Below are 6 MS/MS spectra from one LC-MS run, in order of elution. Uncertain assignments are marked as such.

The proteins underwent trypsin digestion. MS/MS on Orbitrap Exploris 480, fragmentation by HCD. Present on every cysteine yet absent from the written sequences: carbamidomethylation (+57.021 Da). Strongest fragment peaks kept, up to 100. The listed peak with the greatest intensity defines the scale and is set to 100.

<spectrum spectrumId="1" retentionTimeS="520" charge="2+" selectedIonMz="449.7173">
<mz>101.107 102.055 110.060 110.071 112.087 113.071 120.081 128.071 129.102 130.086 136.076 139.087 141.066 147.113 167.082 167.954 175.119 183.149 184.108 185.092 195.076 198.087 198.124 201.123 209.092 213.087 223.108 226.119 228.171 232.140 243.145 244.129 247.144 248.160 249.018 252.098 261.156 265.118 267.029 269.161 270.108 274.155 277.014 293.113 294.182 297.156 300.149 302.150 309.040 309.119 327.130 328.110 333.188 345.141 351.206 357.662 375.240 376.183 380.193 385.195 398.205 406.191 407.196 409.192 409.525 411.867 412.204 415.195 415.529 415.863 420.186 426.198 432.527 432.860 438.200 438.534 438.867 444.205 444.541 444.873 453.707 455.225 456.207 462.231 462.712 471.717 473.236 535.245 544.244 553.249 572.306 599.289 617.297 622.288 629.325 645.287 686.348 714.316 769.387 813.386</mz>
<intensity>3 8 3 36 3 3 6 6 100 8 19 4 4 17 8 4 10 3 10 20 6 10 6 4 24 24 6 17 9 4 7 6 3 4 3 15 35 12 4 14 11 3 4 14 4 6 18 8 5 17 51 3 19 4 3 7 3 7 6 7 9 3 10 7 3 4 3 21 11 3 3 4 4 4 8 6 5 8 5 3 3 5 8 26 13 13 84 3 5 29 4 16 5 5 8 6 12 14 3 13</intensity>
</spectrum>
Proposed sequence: not identified
Measured neutral mass: 897.420 Da

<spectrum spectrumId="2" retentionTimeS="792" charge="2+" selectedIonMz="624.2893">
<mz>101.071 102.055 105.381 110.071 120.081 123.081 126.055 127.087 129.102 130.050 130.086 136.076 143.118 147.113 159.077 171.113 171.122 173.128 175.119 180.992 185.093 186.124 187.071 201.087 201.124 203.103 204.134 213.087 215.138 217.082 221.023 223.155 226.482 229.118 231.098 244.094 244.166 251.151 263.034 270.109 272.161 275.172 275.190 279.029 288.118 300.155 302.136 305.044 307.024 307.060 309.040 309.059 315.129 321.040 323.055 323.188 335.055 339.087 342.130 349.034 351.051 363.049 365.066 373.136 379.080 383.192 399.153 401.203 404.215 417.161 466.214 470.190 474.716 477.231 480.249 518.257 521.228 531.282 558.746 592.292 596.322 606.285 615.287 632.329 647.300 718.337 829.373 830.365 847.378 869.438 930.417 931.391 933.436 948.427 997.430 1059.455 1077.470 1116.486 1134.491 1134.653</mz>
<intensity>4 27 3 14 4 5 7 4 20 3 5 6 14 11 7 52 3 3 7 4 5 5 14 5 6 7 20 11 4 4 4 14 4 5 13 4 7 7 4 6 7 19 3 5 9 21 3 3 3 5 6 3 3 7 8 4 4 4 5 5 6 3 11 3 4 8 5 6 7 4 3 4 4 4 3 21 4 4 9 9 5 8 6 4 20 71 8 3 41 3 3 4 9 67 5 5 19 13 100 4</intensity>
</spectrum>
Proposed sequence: IGETEAENEAGK
Confidence: 0.99
Alternative assignments: -
Backbone bonds with an ion: 11 of 11; Measured neutral mass: 1246.564 Da
What each peak is: {"immonium E": 102.06, "y1-H2O": 129.10, "y1-NH3": 130.09, "a2": 143.12, "y1": 147.11, "int(GE-CO)": 159.08, "b2": 171.11, "y2-H2O": 186.12, "int(GE)": 187.07, "int(EA)": 201.09, "int(ET-CO)": 203.10, "y2": 204.13, "int(ET-H2O)": 213.09, "int(ET)": 231.10, "int(EN)": 244.09, "int(GET-H2O)": 270.11, "a3": 272.16, "y3": 275.17, "int(GET)": 288.12, "b3": 300.16, "int(TEA)": 302.14, "int(AEN)": 315.13, "int(ENE)": 373.14, "b4-H2O": 383.19, "b4": 401.20, "y4": 404.22, "int(GETE)": 417.16, "y9++": 474.72, "y5": 518.26, "y11-H2O++": 558.75, "parent-H2O++": 615.29, "y6": 647.30, "y7": 718.34, "y8-H2O": 829.37, "y8": 847.38, "y9-H2O": 930.42, "y9": 948.43, "y10-H2O": 1059.46, "y10": 1077.47, "y11-H2O": 1116.49, "y11": 1134.49}

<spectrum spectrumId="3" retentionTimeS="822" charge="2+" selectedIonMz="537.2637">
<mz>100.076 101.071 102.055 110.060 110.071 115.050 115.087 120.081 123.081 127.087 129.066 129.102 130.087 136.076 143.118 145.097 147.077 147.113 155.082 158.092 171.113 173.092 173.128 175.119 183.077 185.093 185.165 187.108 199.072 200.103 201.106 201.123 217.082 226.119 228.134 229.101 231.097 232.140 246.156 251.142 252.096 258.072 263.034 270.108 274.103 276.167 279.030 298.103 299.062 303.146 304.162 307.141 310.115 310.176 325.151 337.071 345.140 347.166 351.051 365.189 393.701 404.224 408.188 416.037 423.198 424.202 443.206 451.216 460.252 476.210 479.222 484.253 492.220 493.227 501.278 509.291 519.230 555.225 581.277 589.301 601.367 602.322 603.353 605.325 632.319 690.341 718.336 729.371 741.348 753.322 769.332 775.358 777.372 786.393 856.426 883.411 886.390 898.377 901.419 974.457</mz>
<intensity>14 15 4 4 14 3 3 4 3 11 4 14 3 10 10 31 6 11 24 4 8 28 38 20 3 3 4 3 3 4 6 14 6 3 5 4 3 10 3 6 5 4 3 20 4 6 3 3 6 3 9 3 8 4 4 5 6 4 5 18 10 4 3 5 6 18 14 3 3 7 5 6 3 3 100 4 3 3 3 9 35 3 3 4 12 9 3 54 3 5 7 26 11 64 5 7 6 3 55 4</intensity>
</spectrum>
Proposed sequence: VAQGELEN[+0.9840]GR
Confidence: 0.90
Alternative assignments: -
Backbone bonds with an ion: 8 of 9; Measured neutral mass: 1072.513 Da
What each peak is: {"immonium Q": 101.07, "immonium E": 102.06, "a2": 143.12, "y1-NH3": 158.09, "b2": 171.11, "y1": 175.12, "y2": 232.14, "y3": 347.17, "y8-H2O++": 443.21, "y4": 476.21, "y9-NH3++": 479.22, "y6": 718.34, "y7": 775.36, "y8-NH3": 886.39, "y9": 974.46}

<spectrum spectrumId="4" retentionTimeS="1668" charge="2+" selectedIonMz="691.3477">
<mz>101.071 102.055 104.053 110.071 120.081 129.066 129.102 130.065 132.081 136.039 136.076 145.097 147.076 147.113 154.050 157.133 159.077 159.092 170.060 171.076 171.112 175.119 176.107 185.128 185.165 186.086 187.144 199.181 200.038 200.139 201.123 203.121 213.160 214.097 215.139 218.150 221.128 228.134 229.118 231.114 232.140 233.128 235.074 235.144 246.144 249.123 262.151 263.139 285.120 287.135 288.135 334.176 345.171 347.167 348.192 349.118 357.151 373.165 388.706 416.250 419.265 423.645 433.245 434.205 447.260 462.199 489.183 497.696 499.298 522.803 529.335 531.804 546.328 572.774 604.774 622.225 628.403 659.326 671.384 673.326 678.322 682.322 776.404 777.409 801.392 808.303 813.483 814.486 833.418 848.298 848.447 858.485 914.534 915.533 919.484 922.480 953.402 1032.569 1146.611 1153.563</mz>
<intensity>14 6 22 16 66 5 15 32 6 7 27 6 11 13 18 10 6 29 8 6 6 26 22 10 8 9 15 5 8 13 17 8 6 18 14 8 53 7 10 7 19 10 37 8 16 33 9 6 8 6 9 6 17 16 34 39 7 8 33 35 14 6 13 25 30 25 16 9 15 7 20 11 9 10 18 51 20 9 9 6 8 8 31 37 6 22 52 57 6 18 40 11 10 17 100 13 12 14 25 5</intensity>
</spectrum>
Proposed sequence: SM[+15.9949]NIAASSELVSR as its M+1 isotope
Confidence: 0.99
Alternative assignments: -
Backbone bonds with an ion: 7 of 12; Measured neutral mass: 1380.681 Da (M+1 peak)
What each peak is: {"immonium E": 102.06, "immonium M": 104.05, "b2-CH4SO": 171.08, "y1": 175.12, "b2": 235.07, "y2": 262.15, "b3-CH4SO": 285.12, "b3": 349.12, "a4": 434.21, "b4": 462.20, "y7": 777.41, "y8": 848.45, "y9": 919.48, "y10": 1032.57, "y11": 1146.61}

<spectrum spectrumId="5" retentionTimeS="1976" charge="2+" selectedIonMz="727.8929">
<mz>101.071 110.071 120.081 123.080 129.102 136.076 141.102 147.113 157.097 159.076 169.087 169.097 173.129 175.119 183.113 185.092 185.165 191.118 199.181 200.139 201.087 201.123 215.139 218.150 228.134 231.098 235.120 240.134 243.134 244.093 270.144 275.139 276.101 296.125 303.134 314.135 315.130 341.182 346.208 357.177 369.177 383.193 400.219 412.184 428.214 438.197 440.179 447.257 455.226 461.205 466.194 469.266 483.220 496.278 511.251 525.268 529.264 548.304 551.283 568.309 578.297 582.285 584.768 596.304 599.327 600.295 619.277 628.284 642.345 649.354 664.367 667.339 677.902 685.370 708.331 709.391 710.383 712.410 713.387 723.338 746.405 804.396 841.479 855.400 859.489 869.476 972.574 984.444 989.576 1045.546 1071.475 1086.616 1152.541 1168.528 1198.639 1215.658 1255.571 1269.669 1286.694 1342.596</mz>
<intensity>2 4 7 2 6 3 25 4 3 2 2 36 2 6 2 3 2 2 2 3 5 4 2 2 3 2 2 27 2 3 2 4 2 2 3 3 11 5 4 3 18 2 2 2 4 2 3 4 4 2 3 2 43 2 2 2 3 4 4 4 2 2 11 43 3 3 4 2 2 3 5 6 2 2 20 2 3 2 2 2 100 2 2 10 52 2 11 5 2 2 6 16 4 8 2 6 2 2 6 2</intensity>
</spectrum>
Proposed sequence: [+26.0157]-AAAENIIPTTTGAAK
Confidence: 0.90
Alternative assignments: -
Backbone bonds with an ion: 12 of 14; Measured neutral mass: 1453.771 Da
What each peak is: {"y1-H2O": 129.10, "a2": 141.10, "y1": 147.11, "int(TG)": 159.08, "b2": 169.10, "y2-H2O": 200.14, "int(AE)": 201.09, "y2-NH3": 201.12, "y2": 218.15, "int(NI)": 228.13, "b3": 240.13, "int(EN)": 244.09, "int(AEN)": 315.13, "a4": 341.18, "y4": 346.21, "int(ENI)": 357.18, "b4": 369.18, "int(AENI)": 428.21, "y5": 447.26, "a5": 455.23, "b5-NH3": 466.19, "b5": 483.22, "int(PTTTGA)": 529.26, "y6": 548.30, "a6": 568.31, "b6-H2O": 578.30, "b6": 596.30, "y12-H2O++": 599.33, "y7": 649.35, "b7": 709.39, "y8": 746.41, "y9-H2O": 841.48, "y9": 859.49, "y10": 972.57, "y11": 1086.62, "y12-NH3": 1198.64, "y12": 1215.66, "y13-NH3": 1269.67, "y13": 1286.69}

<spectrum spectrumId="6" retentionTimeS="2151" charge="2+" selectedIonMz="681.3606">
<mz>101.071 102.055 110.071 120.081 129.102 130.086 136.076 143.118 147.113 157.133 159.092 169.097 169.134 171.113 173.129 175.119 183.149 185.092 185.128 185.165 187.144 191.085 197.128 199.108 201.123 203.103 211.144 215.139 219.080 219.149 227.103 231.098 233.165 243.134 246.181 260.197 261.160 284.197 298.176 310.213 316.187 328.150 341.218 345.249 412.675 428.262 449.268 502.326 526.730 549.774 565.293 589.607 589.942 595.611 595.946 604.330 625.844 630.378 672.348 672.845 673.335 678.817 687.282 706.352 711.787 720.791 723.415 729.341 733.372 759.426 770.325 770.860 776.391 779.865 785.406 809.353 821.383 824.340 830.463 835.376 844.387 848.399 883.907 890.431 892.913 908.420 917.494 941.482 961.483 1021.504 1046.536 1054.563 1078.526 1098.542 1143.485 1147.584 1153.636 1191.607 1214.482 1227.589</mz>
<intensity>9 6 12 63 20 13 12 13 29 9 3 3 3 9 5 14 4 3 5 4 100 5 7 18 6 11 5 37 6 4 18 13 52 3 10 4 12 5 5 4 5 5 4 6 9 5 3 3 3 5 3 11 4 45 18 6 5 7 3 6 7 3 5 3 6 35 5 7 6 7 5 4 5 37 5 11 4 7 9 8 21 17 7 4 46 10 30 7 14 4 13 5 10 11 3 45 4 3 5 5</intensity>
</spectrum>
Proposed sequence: TITESAEQELIK
Confidence: 0.99
Alternative assignments: -
Backbone bonds with an ion: 9 of 11; Measured neutral mass: 1360.707 Da
What each peak is: {"immonium Q": 101.07, "immonium E": 102.06, "y1-H2O": 129.10, "y1-NH3": 130.09, "y1": 147.11, "a2": 187.14, "b2-H2O": 197.13, "b2": 215.14, "y2": 260.20, "b3-H2O": 298.18, "b3": 316.19, "y4": 502.33, "y10-H2O++": 565.29, "y5": 630.38, "parent-NH3++": 672.85, "y6": 759.43, "y7": 830.46, "y8": 917.49, "y9": 1046.54, "y10": 1147.58}